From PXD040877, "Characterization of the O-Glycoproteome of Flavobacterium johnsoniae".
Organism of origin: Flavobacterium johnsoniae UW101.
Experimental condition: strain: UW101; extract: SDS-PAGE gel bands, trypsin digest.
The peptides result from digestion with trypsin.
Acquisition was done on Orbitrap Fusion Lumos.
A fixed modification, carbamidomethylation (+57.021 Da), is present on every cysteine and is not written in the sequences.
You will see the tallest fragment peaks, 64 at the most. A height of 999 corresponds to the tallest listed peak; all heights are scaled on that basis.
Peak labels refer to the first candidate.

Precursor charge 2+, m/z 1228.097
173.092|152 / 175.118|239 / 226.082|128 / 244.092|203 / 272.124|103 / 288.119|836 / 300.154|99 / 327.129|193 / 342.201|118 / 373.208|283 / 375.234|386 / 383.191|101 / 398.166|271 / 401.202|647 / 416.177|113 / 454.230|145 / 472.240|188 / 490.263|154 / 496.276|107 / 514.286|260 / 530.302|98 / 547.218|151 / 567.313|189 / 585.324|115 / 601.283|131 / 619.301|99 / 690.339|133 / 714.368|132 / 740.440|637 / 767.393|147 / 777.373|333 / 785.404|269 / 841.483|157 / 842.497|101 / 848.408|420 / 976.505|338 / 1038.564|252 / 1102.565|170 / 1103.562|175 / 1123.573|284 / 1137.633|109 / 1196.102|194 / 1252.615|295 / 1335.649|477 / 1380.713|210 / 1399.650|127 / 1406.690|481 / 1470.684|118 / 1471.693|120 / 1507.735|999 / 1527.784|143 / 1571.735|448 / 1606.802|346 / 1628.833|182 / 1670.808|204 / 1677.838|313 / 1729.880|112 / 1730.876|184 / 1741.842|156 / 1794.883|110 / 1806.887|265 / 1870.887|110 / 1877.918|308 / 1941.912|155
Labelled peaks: {"173.092": "b2", "175.118": "y1", "272.124": "internal AEA", "288.119": "b3", "300.154": "internal ADL", "342.201": "internal DLI", "373.208": "a4", "375.234": "y3", "383.191": "b4-H2O", "401.202": "b4", "490.263": "y4", "496.276": "b5-H2O", "514.286": "b5", "567.313": "b6-H2O", "585.324": "b6", "619.301": "y5", "690.339": "y6", "714.368": "b7", "767.393": "b8-H2O", "777.373": "y7", "785.404": "b8", "848.408": "y8", "976.505": "y9", "1123.573": "y10", "1196.102": "precursor-CH4SO²⁺", "1252.615": "y11", "1335.649": "y12-CH4SO", "1399.650": "y12", "1406.690": "y13-CH4SO", "1470.684": "y13", "1471.693": "y13 iso1", "1507.735": "y14-CH4SO", "1571.735": "y14", "1606.802": "y15-CH4SO", "1670.808": "y15", "1677.838": "y16-CH4SO", "1741.842": "y16", "1806.887": "y17-CH4SO", "1870.887": "y17", "1877.918": "y18-CH4SO", "1941.912": "y18"}
Possible identities:
* TADLIAEAVTAM[Oxidation]EFKASAEDISR	99%
Molecular formula: C104H171N27O39S
Theoretical neutral mass: 2454.1948 Da
Explained intensity: 73%
Backbone bonds with an ion: 20 of 22
Taxon: Flavobacterium johnsoniae
Stretches of unproven order: T1-A2, I21-S22
Further peaks fit a co-eluting peptide: NETAM[Oxidation]LTTFNEVNMTPINQIR, charge 2, m/z 1227.09; its peaks: b2 244.092, b4 416.177, y4 530.302, y6 740.440, y7 841.483